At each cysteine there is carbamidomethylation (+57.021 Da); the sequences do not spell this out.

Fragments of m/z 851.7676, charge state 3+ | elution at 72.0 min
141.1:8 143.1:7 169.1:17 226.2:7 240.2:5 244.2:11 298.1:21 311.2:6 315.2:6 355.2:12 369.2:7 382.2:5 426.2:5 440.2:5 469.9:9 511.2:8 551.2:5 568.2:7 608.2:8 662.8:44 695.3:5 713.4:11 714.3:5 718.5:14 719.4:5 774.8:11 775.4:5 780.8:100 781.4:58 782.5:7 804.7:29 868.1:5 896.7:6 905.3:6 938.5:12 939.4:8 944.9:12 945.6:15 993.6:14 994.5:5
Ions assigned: 244.2 y(2); 315.2 y(3); 713.4 y(7); 938.5 y(9); 469.9 y(9)²⁺; 718.5 y(14)²⁺; 868.1 y(17)²⁺; 896.7 y(18)²⁺; 944.9 y(19)²⁺; 993.6 y(20)²⁺; 662.8 y(20)³⁺; 780.8 y(24)³⁺; 804.7 y(25)³⁺; 143.1 b(2); 311.2 b(4); 382.2 b(5); 511.2 b(6); 568.2 b(7); 608.2 b(14)²⁺; 226.2 y(2)-H2O; 298.1 y(3)-NH3; 426.2 y(4)-H2O; 695.3 y(7)-H2O; 714.3 y(7) iso1; 939.4 y(9) iso1
First choice: AAAPAEGPPGGIQ(deam)PEAAEPKPTAEAPK
Estimated confidence: probable, 85%
Molecular formula: C112H177N29O39 | Theoretical neutral mass: 2552.2758 Da | Precursor mass error: +2.0 ppm | Intensity explained: 68% | Backbone bonds with an ion: 15 of 26 | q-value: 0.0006 | Observed mass: 2552.281 Da | Stretches of unproven order: G11-Q13, E15-E18, P19-K20, P21-E24, P26-K27

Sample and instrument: The peptides come from proteins digested with trypsin. Ions fragmented via HCD. MS2 resolution: low (0.5 m/z tolerance).